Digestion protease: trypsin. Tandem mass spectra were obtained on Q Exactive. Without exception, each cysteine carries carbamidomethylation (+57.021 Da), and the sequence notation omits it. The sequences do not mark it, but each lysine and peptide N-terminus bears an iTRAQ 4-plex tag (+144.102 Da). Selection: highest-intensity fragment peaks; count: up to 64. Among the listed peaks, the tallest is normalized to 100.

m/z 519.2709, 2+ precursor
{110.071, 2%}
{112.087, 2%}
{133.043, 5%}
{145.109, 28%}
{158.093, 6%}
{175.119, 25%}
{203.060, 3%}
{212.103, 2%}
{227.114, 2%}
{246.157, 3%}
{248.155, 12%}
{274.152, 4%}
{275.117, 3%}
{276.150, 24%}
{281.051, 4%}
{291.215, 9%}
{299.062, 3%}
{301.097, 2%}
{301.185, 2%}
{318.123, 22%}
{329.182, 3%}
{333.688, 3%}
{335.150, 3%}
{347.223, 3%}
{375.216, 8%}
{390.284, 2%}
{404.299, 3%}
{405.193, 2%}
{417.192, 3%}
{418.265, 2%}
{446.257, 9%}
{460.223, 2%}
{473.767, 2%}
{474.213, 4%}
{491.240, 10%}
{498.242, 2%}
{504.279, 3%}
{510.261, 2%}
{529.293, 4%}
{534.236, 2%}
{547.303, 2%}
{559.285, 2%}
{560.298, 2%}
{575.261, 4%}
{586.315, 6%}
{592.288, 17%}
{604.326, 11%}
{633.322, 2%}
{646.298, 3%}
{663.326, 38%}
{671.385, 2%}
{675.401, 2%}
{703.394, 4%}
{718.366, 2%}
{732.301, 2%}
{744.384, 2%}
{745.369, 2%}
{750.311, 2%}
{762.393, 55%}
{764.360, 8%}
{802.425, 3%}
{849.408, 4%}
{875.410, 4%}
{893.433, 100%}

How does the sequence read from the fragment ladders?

The precursor, m/z 519.2709 with charge state 2+, has neutral mass 1036.527 Da.

The y ladder begins at 19.018 (water plus a proton) and is read from the C-terminus:
y1 175.119: +156.101 = R
y2 335.150: +160.031 = C(+57.02)
y? 491.240: +156.090 = tentatively R, or G + V, order unknown
y? 592.288: +101.048 = T
y? 663.326: +71.038 = A
y? 762.393: +99.067 = V
From the last y ion to the whole peptide (MH+): 275.14 = M with the terminal +144.10

The b series is read from the N-terminus and starts from a proton (1.007):
b1 276.150: +275.143 = M with the terminal +144.10
b2 375.216: +99.066 = V
b3 446.257: +71.041 = A
b4 547.303: +101.046 = T
b5 604.326: +57.023 = G
b6 703.394: +99.068 = V
From the last b ion to the whole peptide (MH+, less water): 316.13 = tentatively C(+57.02) + R, order unknown

The spectrum is assigned to MVATGVCR, calculated mass 1036.528 Da.

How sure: very high
Peaks accounted for: imm R-NH3 (112.09) | imm C(cam) (133.04) | cleaved tag (145.11) | y1-NH3 (158.09) | y1 (175.12) | a1 (248.16) | b1 (276.15) | y2-NH3 (318.12) | int(VATG) (329.18) | y2 (335.15) | a2 (347.22) | b2 (375.22) | y3-NH3 (417.19) | a3 (418.27) | b3 (446.26) | y4-NH3 (474.21) | y4 (491.24) | p-H2O++ (510.26) | b4-H2O (529.29) | b4 (547.30) | y5-NH3 (575.26) | b5-H2O (586.32) | y5 (592.29) | b5 (604.33) | y6-NH3 (646.30) | y6 (663.33) | a6 (675.40) | b6 (703.39) | y7-H2O (744.38) | y7-NH3 (745.37) | y7 (762.39)